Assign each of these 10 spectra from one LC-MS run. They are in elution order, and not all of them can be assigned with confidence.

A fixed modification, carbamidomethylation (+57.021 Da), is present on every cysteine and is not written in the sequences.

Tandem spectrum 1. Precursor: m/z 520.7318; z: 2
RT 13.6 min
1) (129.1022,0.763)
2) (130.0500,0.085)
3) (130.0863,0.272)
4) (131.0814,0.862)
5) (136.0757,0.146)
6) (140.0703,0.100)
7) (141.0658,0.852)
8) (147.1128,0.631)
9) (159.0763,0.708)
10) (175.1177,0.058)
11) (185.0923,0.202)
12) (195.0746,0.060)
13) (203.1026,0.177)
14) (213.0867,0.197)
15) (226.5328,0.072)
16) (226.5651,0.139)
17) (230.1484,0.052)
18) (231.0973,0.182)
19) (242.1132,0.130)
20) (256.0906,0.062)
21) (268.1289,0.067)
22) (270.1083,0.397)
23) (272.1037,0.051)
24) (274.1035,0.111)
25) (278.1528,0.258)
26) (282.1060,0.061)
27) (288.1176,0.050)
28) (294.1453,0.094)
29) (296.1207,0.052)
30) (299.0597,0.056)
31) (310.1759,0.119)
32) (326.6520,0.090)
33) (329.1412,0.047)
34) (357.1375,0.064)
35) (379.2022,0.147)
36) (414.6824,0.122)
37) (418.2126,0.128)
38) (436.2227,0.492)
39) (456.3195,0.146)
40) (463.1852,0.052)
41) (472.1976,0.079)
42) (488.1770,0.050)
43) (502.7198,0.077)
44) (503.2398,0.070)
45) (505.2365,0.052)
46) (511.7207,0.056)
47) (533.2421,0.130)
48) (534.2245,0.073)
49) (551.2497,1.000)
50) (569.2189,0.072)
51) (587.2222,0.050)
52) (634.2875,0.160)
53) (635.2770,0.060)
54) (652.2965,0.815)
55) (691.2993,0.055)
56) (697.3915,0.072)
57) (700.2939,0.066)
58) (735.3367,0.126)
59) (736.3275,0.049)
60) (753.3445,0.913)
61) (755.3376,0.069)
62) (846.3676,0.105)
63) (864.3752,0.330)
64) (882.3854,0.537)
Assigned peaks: no assignments
Peptide candidates: unassigned

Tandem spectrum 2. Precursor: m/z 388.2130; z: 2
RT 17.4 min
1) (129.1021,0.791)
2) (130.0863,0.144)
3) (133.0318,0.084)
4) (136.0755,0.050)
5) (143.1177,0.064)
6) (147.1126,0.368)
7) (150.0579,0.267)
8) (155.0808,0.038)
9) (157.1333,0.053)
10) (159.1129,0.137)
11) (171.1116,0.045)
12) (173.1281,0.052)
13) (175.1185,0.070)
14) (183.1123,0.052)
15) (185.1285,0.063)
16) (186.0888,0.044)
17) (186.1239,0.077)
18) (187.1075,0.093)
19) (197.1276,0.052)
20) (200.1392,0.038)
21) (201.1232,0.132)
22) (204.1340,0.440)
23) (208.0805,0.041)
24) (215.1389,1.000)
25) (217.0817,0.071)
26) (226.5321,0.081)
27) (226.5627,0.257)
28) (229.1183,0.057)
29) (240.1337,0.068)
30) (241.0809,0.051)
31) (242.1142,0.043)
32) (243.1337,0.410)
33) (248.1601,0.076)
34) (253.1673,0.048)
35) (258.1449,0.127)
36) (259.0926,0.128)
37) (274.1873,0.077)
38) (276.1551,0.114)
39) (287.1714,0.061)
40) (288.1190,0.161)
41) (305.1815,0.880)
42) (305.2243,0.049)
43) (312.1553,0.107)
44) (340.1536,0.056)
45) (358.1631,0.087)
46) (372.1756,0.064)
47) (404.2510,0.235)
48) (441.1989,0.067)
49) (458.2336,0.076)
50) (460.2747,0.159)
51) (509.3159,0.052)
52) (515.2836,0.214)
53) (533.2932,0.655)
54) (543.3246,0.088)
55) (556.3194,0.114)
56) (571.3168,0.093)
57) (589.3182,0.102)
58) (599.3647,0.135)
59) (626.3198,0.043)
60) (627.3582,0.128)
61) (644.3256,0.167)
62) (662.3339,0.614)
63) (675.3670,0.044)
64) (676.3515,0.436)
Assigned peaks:
ion	m/z
y1 +K	147.1126
y2 +G	204.1340
y3 +T	305.1815
y4 +V	404.2510
y5 +E	533.2932
y6 +E	662.3339
b2 +LE	243.1337
b3 +E	372.1756
y1-H2O	129.1021
y1-NH3	130.0863
y2-H2O	186.1239
y2-NH3	187.1075
y3-H2O	287.1714
y5-H2O	515.2836
y5-H2O 2+	258.1449
y6-H2O	644.3256
a2	215.1389
internal VT-CO	173.1281
internal VT-H2O	183.1123
internal VT	201.1232
internal EV	229.1183
internal EE-H2O	241.0809
internal EE	259.0926
internal EEV	358.1631
Peptide candidates:
- LEEVTGK (confidence 95%)
PTMs: none
Error: -1.1 ppm
Intensity explained: 65%
Cleavages seen: 6 of 6

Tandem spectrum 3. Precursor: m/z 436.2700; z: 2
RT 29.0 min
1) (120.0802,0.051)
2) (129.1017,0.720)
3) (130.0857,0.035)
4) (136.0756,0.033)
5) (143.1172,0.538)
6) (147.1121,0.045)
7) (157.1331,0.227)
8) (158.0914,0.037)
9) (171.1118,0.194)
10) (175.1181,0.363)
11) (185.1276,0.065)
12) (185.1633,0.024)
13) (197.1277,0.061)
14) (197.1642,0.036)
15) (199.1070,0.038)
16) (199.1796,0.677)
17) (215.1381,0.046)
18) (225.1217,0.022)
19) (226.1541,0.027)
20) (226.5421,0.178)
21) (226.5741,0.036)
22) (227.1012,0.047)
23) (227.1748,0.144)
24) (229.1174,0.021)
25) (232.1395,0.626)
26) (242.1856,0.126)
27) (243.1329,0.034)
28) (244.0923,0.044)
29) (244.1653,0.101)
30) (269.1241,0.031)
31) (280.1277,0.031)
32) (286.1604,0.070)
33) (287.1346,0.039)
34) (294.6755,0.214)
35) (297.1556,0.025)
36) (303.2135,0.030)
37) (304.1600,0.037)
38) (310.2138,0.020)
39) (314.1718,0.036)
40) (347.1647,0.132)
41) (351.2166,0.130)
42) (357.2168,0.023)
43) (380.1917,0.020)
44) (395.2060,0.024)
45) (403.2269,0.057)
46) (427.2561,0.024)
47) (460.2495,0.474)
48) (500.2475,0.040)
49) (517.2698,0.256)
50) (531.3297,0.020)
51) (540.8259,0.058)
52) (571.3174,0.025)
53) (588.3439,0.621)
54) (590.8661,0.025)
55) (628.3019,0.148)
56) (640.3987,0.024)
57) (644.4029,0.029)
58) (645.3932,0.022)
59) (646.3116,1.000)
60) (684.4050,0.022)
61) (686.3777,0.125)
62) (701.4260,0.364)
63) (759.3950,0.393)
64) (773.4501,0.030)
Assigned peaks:
ion	m/z
y1 +R	175.1181
y2 +G	232.1395
y3 +D	347.1647
y4 +I	460.2495
y5 +K	588.3439
y5 2+	294.6755
y6 +I	701.4260
y6 2+	351.2166
b2 +GI	171.1118
b6	640.3987
y1-NH3	158.0914
y5-NH3	571.3174
y5-NH3 2+	286.1604
y6-NH3	684.4050
a2	143.1172
internal II-CO	199.1796
internal II	227.1748
internal ID	229.1174
internal IK	242.1856
Peptide candidates:
- GIIKIDGR (confidence 90%)
PTMs: none
Error: -3.7 ppm
Intensity explained: 52%
Cleavages seen: 6 of 7

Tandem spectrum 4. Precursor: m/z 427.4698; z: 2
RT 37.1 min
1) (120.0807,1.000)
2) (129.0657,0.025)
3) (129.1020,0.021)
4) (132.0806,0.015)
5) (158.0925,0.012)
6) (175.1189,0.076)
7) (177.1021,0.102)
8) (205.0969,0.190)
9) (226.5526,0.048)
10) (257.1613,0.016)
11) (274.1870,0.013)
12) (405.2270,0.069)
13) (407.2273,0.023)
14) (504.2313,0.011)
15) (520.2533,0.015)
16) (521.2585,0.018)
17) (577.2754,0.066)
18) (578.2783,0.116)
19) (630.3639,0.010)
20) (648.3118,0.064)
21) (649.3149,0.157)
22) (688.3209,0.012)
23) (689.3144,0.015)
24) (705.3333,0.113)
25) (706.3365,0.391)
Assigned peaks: no assignments
Peptide candidates: none found

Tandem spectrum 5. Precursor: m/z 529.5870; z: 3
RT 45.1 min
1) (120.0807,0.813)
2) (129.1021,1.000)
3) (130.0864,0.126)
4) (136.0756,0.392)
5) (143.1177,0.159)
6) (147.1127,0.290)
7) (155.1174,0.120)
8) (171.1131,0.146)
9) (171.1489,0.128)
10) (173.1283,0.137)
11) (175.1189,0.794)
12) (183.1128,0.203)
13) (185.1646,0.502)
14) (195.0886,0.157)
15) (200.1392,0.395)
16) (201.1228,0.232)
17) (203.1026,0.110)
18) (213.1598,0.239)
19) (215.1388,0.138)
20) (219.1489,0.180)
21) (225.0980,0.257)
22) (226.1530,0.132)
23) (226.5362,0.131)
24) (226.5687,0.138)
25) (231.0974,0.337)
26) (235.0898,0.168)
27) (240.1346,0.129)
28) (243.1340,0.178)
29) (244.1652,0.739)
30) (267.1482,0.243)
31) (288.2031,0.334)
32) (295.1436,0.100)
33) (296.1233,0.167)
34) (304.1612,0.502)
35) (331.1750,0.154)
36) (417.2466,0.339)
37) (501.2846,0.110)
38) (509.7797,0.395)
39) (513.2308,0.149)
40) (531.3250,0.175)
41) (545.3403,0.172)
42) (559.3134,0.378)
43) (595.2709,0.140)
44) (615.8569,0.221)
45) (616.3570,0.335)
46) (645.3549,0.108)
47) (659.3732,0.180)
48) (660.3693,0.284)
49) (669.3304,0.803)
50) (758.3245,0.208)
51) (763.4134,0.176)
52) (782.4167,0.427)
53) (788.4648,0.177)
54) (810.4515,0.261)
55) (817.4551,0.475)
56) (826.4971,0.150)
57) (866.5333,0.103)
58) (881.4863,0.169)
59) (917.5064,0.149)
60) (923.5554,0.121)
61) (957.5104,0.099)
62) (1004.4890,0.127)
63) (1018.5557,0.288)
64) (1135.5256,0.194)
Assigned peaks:
ion	m/z
y1 +R	175.1189
y2 +I	288.2031
y3 +E	417.2466
y5 +EI	659.3732
y8 +EDT	1004.4890
y9 +M	1135.5256
a2	200.1392
Peptide candidates:
- NISHMEDTEIEIR (confidence 85%)
PTMs: none
Error: -0.9 ppm
Intensity explained: 14%
Cleavages seen: 6 of 12

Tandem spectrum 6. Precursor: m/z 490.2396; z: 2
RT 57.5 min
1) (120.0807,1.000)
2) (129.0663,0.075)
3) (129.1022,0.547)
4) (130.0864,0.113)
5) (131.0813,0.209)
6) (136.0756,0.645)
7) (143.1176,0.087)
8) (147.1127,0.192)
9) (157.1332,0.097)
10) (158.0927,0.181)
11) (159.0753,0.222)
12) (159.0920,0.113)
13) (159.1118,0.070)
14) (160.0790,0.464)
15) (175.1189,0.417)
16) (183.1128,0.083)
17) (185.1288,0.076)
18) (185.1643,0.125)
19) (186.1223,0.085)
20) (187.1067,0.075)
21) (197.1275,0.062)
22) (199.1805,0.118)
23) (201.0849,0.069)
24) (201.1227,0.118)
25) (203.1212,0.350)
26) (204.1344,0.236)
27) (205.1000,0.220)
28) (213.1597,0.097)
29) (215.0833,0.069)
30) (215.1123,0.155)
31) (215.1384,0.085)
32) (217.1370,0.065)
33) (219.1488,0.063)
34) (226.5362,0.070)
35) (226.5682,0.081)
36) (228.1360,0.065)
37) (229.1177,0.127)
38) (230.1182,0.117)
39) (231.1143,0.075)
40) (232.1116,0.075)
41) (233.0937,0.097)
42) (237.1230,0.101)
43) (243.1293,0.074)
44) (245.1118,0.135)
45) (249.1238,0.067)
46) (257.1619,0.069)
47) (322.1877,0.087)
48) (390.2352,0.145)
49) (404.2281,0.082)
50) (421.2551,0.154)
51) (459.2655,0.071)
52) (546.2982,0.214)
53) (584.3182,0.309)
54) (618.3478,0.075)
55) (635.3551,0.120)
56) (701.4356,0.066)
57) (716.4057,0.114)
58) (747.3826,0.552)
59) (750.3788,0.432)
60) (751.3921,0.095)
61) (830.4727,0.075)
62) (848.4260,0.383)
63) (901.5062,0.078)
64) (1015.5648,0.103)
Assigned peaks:
ion	m/z
y1 +R	175.1189
y3 +FV	421.2551
y4 +Y	584.3182
y5 +Y	747.3826
y6 +T	848.4260
b2 +MT	233.0937
y1-NH3	158.0927
y2-NH3	257.1619
y3-NH3	404.2281
b2-H2O	215.0833
a2	205.1000
immonium F	120.0807
immonium Y	136.0756
Peptide candidates:
- MTYYFVR (confidence 95%)
PTMs: none
Error: +1.3 ppm
Intensity explained: 38%
Cleavages seen: 5 of 6

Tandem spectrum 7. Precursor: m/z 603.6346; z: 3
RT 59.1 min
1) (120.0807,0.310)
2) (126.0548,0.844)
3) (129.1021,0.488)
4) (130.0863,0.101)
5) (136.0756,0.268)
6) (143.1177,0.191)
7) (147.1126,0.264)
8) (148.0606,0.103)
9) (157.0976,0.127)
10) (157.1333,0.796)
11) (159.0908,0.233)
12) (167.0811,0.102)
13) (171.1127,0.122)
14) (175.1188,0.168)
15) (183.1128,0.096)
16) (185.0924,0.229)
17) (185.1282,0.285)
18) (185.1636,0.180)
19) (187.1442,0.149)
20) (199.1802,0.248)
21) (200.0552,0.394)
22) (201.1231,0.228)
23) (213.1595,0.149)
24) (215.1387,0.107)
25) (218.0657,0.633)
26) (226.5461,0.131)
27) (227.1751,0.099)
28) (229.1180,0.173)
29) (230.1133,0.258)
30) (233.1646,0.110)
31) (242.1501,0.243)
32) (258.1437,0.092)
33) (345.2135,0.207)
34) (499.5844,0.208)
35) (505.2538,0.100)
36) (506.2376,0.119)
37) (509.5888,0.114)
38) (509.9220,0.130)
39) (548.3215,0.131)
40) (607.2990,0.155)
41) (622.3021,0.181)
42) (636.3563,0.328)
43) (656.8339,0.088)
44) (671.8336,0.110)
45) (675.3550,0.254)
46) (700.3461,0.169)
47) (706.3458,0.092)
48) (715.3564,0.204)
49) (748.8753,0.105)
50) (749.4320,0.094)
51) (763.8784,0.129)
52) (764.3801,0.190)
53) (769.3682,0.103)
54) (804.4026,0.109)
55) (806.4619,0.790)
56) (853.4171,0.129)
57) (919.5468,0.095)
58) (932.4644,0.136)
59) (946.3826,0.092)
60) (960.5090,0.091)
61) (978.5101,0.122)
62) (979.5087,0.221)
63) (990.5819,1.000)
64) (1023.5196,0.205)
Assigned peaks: no assignments
Peptide candidates: unassigned

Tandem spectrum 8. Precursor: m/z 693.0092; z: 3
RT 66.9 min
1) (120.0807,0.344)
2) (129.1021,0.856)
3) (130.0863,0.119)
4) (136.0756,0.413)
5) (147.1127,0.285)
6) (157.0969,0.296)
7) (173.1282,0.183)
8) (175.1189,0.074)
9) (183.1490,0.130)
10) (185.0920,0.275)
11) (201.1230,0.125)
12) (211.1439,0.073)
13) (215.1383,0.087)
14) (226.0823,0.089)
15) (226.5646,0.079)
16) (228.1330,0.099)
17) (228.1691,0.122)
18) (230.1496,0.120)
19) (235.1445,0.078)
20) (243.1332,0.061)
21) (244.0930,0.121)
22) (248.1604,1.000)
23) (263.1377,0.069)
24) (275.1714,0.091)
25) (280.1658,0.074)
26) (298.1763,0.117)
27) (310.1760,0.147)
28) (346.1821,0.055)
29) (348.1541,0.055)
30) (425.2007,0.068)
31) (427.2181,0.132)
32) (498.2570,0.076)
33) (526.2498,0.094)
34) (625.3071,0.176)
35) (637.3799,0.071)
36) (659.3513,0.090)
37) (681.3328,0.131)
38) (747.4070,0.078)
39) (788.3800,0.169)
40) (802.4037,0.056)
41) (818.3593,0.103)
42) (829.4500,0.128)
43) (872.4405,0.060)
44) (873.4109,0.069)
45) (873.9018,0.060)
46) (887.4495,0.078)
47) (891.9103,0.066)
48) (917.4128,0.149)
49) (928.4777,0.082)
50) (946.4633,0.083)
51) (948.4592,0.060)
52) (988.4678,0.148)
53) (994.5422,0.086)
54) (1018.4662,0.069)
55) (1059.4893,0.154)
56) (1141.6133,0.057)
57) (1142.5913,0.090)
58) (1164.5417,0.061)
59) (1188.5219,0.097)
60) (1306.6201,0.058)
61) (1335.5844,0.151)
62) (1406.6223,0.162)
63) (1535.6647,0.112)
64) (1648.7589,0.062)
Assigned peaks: no assignments
Peptide candidates: unidentified

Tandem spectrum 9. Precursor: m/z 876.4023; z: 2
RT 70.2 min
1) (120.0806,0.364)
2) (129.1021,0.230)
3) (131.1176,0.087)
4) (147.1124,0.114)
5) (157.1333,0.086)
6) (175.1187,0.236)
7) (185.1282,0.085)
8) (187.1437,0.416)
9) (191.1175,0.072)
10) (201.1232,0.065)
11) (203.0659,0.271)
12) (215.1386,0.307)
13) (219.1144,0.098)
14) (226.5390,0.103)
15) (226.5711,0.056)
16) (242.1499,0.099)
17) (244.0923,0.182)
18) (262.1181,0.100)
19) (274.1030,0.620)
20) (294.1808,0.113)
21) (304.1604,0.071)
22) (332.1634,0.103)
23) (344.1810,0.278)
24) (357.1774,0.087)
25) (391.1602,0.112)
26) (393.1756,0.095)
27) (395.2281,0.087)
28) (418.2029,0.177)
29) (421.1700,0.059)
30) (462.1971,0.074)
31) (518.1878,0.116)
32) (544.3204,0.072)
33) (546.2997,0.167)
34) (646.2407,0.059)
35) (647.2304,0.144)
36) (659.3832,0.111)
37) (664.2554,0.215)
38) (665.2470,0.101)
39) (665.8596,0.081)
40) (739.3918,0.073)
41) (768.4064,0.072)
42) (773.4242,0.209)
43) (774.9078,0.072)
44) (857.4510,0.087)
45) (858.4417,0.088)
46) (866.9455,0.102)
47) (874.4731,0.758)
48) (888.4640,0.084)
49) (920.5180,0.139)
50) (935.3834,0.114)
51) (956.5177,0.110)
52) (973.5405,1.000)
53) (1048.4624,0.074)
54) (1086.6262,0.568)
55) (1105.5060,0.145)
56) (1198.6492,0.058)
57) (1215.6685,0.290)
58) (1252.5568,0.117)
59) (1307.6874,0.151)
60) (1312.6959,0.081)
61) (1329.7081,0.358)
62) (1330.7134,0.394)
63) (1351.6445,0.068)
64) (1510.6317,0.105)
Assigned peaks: no assignments
Peptide candidates: no reliable match

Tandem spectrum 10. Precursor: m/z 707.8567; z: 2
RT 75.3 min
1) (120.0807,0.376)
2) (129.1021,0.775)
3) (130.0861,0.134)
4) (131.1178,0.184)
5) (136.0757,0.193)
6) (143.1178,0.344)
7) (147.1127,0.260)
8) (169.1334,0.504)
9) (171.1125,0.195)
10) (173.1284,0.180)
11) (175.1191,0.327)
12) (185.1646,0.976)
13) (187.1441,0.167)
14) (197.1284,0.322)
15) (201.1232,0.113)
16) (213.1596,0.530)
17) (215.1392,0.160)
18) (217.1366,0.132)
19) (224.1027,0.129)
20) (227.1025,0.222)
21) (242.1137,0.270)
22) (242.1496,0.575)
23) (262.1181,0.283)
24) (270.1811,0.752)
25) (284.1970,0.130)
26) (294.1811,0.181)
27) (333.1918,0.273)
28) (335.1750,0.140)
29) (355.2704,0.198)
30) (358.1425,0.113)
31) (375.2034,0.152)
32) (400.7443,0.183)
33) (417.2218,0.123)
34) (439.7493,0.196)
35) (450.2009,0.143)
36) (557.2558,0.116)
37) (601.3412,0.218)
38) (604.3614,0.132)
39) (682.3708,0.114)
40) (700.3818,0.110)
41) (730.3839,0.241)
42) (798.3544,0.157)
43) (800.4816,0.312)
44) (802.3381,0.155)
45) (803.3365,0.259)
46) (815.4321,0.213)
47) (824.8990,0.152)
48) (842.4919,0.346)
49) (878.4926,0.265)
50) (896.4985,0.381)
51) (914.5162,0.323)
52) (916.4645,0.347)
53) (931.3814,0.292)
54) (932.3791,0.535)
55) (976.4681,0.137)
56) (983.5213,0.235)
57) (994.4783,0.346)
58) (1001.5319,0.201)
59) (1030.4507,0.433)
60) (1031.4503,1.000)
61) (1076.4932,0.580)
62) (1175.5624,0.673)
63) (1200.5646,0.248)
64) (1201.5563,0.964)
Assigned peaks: no assignments
Peptide candidates: unknown

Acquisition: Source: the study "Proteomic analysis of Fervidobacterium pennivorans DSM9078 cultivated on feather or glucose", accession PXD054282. The origin of the sample is Fervidobacterium pennivorans DSM 9078. The sample: strain: DSM 9078; genome: CP003260. Digested with trypsin. The mass spectrometer used for acquisition was Orbitrap Exploris 480.